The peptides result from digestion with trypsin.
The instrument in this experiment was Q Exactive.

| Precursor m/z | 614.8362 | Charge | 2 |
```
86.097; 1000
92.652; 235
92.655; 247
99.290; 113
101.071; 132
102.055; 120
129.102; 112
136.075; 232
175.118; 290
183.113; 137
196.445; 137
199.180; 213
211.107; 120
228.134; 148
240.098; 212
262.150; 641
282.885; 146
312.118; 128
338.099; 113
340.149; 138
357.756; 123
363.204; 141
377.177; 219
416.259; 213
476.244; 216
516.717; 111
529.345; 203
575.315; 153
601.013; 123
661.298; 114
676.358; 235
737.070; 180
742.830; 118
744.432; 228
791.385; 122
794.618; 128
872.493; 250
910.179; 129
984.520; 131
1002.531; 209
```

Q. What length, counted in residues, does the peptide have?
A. A total of 10 residues.

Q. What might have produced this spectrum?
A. LNEQQSILQR 99%

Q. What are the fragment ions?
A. 175.118 [y1]; 416.259 [y3]; 529.345 [y4]; 744.432 [y6]; 872.493 [y7]; 228.134 [b2]; 211.107 [b2-NH3]; 340.149 [b3-NH3]; 86.097 [L/I immonium]; 101.071 [Q immonium]; 102.055 [E immonium]

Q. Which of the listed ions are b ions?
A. b2.

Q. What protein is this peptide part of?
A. Structural maintenance of chromosomes protein (SMC1A, A0A671XB76), residues 1009 to 1018.

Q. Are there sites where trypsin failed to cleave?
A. Missed cleavages: none.

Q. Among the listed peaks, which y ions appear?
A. y1, y3, y4, y6 and y7.